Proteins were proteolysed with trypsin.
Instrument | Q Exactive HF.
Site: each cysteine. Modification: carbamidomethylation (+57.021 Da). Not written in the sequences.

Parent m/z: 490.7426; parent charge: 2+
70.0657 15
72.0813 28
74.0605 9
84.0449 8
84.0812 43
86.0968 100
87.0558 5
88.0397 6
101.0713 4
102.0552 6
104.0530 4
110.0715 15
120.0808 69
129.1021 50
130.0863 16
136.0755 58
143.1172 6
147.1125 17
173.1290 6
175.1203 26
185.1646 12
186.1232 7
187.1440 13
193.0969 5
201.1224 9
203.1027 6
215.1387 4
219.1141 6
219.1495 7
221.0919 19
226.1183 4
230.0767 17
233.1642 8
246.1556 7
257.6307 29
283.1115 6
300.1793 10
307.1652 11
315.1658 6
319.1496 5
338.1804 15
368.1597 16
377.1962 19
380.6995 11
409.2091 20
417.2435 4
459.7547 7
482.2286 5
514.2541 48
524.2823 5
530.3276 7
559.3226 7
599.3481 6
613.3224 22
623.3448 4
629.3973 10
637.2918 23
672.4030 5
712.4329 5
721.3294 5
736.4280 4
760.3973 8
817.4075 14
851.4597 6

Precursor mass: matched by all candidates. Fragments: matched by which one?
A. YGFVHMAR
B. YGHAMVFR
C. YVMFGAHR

Option A, YGFVHMAR.

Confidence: 0.99
Assigned peaks:
- 175.1203: y1
- 246.1556: y2
- 377.1962: y3
- 514.2541: y4
- 257.6307: y4²⁺
- 613.3224: y5
- 307.1652: y5²⁺
- 760.3973: y6
- 380.6995: y6²⁺
- 817.4075: y7
- 409.2091: y7²⁺
- 221.0919: b2
- 368.1597: b3
- 193.0969: a2
- 482.2286: precursor-NH3²⁺
- 72.0813: immonium V
- 104.0530: immonium M
- 110.0715: immonium H
- 120.0808: immonium F
- 136.0755: immonium Y